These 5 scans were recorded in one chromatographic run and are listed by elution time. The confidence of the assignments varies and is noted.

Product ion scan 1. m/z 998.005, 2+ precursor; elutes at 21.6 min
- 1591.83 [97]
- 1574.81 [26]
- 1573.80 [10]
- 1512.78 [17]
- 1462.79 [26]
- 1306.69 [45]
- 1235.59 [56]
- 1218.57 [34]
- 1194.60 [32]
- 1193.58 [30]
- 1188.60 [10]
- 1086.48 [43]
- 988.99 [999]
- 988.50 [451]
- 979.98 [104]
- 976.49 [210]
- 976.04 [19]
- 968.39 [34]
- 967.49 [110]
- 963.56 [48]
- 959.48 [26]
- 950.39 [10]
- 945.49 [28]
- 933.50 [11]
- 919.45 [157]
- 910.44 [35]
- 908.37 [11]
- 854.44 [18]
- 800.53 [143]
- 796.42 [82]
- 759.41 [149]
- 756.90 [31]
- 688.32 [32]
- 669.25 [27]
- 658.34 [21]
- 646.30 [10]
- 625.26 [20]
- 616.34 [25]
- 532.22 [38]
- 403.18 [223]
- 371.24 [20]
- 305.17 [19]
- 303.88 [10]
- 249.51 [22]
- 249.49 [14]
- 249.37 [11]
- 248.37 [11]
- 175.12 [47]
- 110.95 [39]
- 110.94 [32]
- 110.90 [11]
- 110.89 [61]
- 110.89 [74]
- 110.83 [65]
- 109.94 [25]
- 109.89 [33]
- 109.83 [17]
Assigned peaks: 175.12 y1, 371.24 y3, 759.41 y6, 1306.69 y11, 1462.79 y12, 1591.83 y13, 796.42 y13(2+), 919.45 y15(2+), 403.18 b3, 532.22 b4, 688.32 b5, 1235.59 b10, 910.44 b15(2+), 1573.80 y13-H2O, 1574.81 y13-NH3, 1218.57 b10-NH3, 988.50 p-H2O(2+), 988.99 p-NH3(2+)
Possible sequences:
- RMDERPIHAEPQYPVR with an M+1 precursor (prob. 0.99)
Molecular formula: C86H136N28O25S
Protein's organism: Homo sapiens

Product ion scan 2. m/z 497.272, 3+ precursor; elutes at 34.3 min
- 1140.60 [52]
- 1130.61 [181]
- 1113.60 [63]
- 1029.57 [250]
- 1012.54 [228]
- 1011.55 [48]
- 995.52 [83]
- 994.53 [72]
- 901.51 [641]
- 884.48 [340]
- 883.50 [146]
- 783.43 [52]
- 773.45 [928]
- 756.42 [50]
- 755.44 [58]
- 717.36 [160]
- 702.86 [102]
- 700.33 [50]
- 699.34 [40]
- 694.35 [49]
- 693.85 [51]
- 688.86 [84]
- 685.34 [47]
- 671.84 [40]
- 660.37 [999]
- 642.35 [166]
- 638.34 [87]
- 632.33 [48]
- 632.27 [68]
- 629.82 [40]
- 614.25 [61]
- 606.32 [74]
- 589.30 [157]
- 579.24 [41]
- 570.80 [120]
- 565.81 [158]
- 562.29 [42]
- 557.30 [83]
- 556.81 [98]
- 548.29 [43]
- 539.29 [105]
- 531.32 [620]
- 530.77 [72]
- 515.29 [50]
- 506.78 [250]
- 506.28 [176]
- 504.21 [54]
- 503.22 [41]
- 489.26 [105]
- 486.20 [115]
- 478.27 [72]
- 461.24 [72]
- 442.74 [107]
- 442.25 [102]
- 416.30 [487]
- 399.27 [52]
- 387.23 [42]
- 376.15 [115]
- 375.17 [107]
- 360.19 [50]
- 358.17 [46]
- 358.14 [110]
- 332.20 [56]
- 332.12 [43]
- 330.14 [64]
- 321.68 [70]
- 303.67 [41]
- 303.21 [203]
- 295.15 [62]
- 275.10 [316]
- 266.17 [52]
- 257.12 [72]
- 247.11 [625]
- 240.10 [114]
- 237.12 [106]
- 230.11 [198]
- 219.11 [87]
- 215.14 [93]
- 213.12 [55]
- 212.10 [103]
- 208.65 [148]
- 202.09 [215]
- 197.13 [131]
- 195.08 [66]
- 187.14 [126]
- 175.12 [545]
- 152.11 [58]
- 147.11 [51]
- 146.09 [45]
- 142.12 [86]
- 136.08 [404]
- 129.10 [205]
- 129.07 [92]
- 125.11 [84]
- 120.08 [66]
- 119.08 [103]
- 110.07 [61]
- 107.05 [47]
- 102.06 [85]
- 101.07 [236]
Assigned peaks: 175.12 y1, 303.21 y2, 416.30 y3, 208.65 y3(2+), 531.32 y4, 266.17 y4(2+), 660.37 y5, 773.45 y6, 387.23 y6(2+), 901.51 y7, 1029.57 y8, 515.29 y8(2+), 556.81 y9(2+), 638.34 y10(2+), 688.86 y11(2+), 215.14 b2, 461.24 b4, 589.30 b5, 717.36 b6, 399.27 y3-NH3, 642.35 y5-H2O, 321.68 y5-H2O(2+), 755.44 y6-H2O, 756.42 y6-NH3, 883.50 y7-H2O, 884.48 y7-NH3, 442.25 y7-H2O(2+), 442.74 y7-NH3(2+), 1011.55 y8-H2O, 1012.54 y8-NH3, 506.28 y8-H2O(2+), 506.78 y8-NH3(2+), 548.29 y9-NH3(2+), 629.82 y10-NH3(2+), 197.13 b2-H2O, 360.19 b3-H2O, 699.34 b6-H2O, 700.33 b6-NH3, 187.14 a2, 212.10 internal T[Dehydrated]Q, 219.11 internal YT[Dehydrated]-CO, 247.11 internal YT[Dehydrated], 257.12 internal QQ, 375.17 internal YT[Dehydrated]Q, 503.22 internal YT[Dehydrated]QQ, 101.07 immonium Q, 102.06 immonium E, 136.08 immonium Y
Possible sequences:
- LTYT[Dehydrated]QQLEDLKR (prob. 0.50)
- LT[Dehydrated]YTQQLEDLKR (prob. 0.20)

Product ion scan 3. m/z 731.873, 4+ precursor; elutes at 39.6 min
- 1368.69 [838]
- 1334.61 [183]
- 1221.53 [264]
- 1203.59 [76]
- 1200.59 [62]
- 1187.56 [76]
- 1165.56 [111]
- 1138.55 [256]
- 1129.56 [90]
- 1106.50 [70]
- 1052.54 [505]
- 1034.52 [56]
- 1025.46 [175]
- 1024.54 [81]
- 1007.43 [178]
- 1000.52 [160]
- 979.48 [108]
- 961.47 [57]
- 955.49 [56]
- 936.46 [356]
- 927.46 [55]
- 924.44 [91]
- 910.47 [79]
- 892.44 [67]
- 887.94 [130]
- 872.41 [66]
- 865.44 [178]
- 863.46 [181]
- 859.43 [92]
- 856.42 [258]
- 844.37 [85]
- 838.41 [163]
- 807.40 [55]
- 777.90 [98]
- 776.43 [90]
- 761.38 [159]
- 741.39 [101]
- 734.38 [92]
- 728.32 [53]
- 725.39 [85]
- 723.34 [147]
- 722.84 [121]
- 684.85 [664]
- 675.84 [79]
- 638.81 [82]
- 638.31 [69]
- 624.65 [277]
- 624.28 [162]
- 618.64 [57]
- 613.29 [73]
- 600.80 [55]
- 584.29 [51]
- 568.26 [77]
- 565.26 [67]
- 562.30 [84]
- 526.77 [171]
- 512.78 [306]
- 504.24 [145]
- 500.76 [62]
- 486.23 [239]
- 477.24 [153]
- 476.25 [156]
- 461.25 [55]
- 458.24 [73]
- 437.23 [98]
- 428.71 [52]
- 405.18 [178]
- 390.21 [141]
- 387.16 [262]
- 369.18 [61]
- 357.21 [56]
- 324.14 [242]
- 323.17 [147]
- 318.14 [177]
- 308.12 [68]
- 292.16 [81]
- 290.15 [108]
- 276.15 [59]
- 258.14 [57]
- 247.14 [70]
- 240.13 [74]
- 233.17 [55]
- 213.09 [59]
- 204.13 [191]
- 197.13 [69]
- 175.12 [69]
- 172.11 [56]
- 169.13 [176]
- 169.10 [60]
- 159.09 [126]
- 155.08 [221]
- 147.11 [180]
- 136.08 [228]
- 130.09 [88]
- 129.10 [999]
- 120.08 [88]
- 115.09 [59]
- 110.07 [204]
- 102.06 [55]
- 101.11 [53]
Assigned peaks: 147.11 y1, 204.13 y2, 390.21 y3, 461.25 y4, 562.30 y5, 776.43 y7, 863.46 y8, 1000.52 y9, 500.76 y9(2+), 1129.56 y10, 1200.59 y11, 600.80 y11(2+), 1368.69 y13, 684.85 y13(2+), 734.38 y14(2+), 777.90 y15(2+), 859.43 y16(2+), 887.94 y17(2+), 936.46 y18(2+), 624.65 y18(3+), 1034.52 y20(2+), 292.16 b2, 613.29 b5, 741.39 b6, 856.42 b7, 428.71 b7(2+), 477.24 b8(2+), 1052.54 b9, 526.77 b9(2+), 129.10 y1-H2O, 130.09 y1-NH3, 675.84 y13-H2O(2+), 927.46 y18-H2O(2+), 838.41 b7-H2O, 101.11 a1, 1024.54 a9, 155.08 internal PG, 169.10 internal PA, 169.13 internal PV-CO, 197.13 internal PV, 213.09 internal DP, 240.13 internal PAA, 308.12 internal GYS, 318.14 internal PGY, 369.18 internal PAAE, 405.18 internal PGYS, 504.24 internal PGYSV, 102.06 immonium E, 110.07 immonium H, 136.08 immonium Y, 159.09 immonium W
Possible sequences:
- KYYGTKDPVPGYSVPAAEHSTITAWGK with an M+1 precursor (prob. 0.99)
Molecular formula: C135H199N33O40
Protein's organism: Homo sapiens

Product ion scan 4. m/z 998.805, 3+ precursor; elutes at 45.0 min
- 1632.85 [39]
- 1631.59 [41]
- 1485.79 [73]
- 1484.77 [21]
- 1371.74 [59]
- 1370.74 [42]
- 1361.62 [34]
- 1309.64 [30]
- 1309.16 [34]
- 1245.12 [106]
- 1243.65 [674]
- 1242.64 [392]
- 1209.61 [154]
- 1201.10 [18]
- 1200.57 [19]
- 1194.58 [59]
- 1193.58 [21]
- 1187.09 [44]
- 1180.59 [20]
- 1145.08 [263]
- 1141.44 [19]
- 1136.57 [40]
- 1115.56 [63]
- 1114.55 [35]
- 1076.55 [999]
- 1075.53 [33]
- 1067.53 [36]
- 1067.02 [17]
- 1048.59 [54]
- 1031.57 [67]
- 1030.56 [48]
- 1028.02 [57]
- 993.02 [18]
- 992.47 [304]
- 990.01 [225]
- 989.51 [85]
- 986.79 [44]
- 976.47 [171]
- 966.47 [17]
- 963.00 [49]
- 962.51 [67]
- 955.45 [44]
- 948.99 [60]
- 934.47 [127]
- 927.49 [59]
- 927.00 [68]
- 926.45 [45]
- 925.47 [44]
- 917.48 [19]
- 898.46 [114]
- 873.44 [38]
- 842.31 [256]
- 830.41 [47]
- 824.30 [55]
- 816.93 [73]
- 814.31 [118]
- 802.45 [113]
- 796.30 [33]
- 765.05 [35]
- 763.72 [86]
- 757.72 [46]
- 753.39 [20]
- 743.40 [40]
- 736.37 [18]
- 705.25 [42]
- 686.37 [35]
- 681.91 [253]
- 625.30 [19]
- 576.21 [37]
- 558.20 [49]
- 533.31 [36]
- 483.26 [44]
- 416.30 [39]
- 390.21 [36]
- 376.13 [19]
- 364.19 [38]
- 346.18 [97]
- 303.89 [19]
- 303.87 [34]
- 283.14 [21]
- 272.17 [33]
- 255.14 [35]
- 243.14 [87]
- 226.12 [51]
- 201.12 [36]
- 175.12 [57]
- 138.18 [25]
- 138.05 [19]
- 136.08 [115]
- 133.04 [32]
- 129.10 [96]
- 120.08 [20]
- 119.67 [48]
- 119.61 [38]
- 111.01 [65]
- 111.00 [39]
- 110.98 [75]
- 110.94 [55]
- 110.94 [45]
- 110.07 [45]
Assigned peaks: 175.12 y1, 272.17 y2, 533.31 y10(2+), 681.91 y13(2+), 927.00 y17(2+), 962.51 y18(2+), 1028.02 y19(2+), 1076.55 y20(2+), 1145.08 y21(2+), 1209.61 y22(2+), 1245.12 y23(2+), 1309.16 y24(2+), 926.45 y25(3+), 955.45 y26(3+), 576.21 b5, 705.25 b6, 842.31 b7, 1141.44 b10, 1631.59 b14, 1361.62 b25(2+), 255.14 y2-NH3, 1048.59 y10-NH3, 1136.57 y21-NH3(2+), 1201.10 y22-NH3(2+), 558.20 b5-H2O, 824.30 b7-H2O, 814.31 a7, 992.47 p-H2O(3+), 376.13 internal SC[Carbamidomethyl]Q, 110.07 immonium H, 133.04 immonium C(cam)
Possible sequences:
- ESC[Carbamidomethyl]QAEHPMASC[Carbamidomethyl]QDALLPARELGGIPR with an M+1 precursor (prob. 0.90)
Molecular formula: C123H201N39O42S3
Protein's organism: Homo sapiens

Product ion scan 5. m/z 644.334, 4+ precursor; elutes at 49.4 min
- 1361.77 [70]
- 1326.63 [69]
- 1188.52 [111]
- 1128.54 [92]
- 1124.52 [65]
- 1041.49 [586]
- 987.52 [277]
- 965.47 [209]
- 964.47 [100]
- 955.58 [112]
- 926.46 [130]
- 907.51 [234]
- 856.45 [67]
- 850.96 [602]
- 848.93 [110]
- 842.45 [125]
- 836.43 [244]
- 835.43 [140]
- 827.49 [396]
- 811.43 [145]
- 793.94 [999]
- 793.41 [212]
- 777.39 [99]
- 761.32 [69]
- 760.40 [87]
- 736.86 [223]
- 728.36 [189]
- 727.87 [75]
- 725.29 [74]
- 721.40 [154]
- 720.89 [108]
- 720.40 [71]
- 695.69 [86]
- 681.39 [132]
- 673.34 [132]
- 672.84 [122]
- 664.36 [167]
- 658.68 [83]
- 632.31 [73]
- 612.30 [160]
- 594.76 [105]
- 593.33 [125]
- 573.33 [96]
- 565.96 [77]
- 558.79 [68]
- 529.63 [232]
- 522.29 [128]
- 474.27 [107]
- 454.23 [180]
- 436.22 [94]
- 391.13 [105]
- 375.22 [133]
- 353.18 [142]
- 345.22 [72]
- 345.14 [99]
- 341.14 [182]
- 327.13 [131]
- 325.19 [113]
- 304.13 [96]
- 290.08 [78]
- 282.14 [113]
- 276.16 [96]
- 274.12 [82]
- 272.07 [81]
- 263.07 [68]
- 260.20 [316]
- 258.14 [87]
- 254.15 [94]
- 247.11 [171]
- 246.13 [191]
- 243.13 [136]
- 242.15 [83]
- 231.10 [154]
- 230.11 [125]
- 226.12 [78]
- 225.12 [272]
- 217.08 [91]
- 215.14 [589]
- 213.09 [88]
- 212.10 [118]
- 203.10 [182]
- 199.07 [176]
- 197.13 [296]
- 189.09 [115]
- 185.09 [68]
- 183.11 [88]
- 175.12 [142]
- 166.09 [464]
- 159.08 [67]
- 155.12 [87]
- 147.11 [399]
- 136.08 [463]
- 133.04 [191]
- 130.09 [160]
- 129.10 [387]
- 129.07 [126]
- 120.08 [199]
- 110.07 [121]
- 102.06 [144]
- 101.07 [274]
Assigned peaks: 147.11 y1, 260.20 y2, 827.49 y7, 955.58 y8, 1361.77 y11, 681.39 y11(2+), 793.94 y13(2+), 529.63 y13(3+), 850.96 y14(2+), 907.51 y15(2+), 987.52 y16(2+), 658.68 y16(3+), 243.13 b2, 761.32 b7, 129.10 y1-H2O, 130.09 y1-NH3, 842.45 y14-NH3(2+), 225.12 b2-H2O, 282.14 b3-H2O, 353.18 b4-H2O, 454.23 b5-H2O, 102.06 a1, 215.14 a2, 212.10 internal GAT-H2O, 230.11 internal GAT, 242.15 internal LGA, 325.19 internal INP, 341.14 internal PQD, 391.13 internal TEC[Carbamidomethyl], 632.31 internal PQDYK, 760.40 internal PQDYKK, 101.07 immonium Q, 133.04 immonium C(cam), 136.08 immonium Y
Possible sequences:
- ELGATEC[Carbamidomethyl]INPQDYKKPIQ[Deamidated]EVLK (prob. 0.85)
Molecular formula: C113H184N28O38S

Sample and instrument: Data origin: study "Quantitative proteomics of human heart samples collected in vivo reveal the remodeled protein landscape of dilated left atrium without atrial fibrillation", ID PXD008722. Taxonomy: Homo sapiens. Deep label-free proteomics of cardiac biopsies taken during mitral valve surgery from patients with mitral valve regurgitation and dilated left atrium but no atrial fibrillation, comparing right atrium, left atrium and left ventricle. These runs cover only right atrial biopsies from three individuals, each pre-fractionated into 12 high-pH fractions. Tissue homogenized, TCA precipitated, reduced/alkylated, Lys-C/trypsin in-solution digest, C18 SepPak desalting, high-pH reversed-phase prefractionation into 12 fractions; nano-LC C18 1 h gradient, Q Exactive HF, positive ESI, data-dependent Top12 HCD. Recorded for this sample: material: right atrium biopsy; clinical group: mitral valve regurgitation; fraction: 3. enzyme=trypsin. Note that fragmentation was by HCD.